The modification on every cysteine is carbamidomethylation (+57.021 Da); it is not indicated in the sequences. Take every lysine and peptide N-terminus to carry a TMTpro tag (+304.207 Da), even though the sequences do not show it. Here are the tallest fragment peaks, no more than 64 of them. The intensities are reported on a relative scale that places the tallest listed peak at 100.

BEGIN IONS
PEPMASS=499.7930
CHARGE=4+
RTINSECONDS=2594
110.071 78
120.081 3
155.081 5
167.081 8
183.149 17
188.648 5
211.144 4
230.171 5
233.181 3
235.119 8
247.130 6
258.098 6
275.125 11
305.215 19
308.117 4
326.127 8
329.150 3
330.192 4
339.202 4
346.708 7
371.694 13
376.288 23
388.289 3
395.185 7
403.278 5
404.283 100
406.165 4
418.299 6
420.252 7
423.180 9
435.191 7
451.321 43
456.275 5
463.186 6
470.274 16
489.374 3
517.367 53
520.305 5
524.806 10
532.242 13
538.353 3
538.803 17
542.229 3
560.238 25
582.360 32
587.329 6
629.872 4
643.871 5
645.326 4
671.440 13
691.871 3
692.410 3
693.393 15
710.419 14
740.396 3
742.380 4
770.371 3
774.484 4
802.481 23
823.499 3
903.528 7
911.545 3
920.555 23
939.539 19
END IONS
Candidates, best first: {"VLPGMHHPIQMK": "99%"}
Chemical formula: C78[13C]14H152N20[15N]4O20S2
Monoisotopic mass: 1995.1407 Da
Precursor mass error: +1.1 ppm
Explained intensity: 81%
Protein match: CUGBP Elav-like family member 1 (CELF1, Q92879)
Measured neutral mass: 1995.143 Da
Order taken from the database: none
Assignments: 451.321 [y1 +K] | 582.360 [y2 +M] | 710.419 [y3 +Q] | 823.499 [y4 +I] | 920.555 [y5 +P] | 691.871 [y9^2+] | 740.396 [y10^2+ +P] | 404.283 [b1 +V] | 517.367 [b2 +L] | 671.440 [b4 +PG] | 802.481 [b5 +M] | 939.539 [b6 +H] | 470.274 [b6^2+] | 538.803 [b7^2+ +H] | 587.329 [b8^2+ +P] | 643.871 [b9^2+ +I] | 692.410 [y3-H2O] | 693.393 [y3-NH3] | 903.528 [y5-NH3] | 376.288 [a1] | 489.374 [a2] | 774.484 [a5] | 911.545 [a6] | 155.081 [int PG] | 183.149 [int LP-CO] | 211.144 [int LP] | 235.119 [int HP] | 247.130 [int HH-CO] | 275.125 [int HH] | 326.127 [int GMH] | 339.202 [int PIQ] | 406.165 [int MHH] | 423.180 [int PGMH] | 463.186 [int GMHH] | 560.238 [int PGMHH] | 110.071 [immonium H] | 305.215 [intact tag]

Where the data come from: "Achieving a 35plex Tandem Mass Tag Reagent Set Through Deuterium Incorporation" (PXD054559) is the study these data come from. The sample was sourced from Homo sapiens. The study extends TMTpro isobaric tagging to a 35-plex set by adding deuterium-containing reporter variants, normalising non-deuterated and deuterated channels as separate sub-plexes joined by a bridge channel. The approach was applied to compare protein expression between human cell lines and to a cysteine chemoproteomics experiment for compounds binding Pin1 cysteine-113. Recorded for this sample: material: cells. Enzyme used for proteolysis: trypsin. Fragmentation was carried out by HCD.